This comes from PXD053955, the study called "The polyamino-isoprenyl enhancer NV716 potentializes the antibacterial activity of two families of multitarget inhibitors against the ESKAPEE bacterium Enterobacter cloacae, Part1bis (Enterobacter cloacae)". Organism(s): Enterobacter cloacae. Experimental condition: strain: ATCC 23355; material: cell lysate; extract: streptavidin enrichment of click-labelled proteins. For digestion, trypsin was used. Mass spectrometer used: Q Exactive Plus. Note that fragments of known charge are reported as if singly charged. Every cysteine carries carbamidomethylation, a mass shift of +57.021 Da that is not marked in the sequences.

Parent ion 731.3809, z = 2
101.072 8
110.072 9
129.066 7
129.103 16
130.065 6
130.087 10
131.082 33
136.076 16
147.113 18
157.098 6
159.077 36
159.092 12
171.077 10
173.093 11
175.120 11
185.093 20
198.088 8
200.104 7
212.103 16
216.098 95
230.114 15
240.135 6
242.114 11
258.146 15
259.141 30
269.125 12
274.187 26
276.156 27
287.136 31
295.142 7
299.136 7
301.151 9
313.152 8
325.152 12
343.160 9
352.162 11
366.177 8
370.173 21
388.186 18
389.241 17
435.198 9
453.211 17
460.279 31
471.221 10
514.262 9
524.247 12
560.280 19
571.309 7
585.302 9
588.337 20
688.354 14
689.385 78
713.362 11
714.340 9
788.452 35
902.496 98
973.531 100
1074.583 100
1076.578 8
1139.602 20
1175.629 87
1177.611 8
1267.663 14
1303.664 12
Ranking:
1) SAGATTANVTQAIEK | 99%
PTMs: none
Molecular formula: C60H104N18O24
Theoretical neutral mass: 1460.7471 Da
Precursor mass error: +0.1 ppm
Intensity explained: 74%
Backbone bonds with an ion: 13 of 14
Measured neutral mass: 1460.747 Da
Residues whose order the peaks leave open: S1-A2
Fragment ions: Imm-Q = 101.072 | internal-AG = 129.066 | y1-H2O+ = 129.103 | y1-NH3+ = 130.087 | a2+ = 131.082 | y1+ = 147.113 | b2+ = 159.077 | internal-AT = 173.093 | b3-H2O+ = 198.088 | internal-QA = 200.104 | internal-TQ-H2O = 212.103 | b3+ = 216.098 | internal-TQ = 230.114 | y2-H2O+ = 258.146 | a4+ = 259.141 | b4-H2O+ = 269.125 | y2+ = 276.156 | b4+ = 287.136 | internal-TQA = 301.151 | b5-H2O+ = 370.173 | b5+ = 388.186 | y3+ = 389.241 | y4+ = 460.279 | b6-H2O+ = 471.221 | y5-NH3+ = 571.309 | y5+ = 588.337 | y6+ = 689.385 | y7+ = 788.452 | y8+ = 902.496 | y9+ = 973.531 | y10+ = 1074.583 | y11+ = 1175.629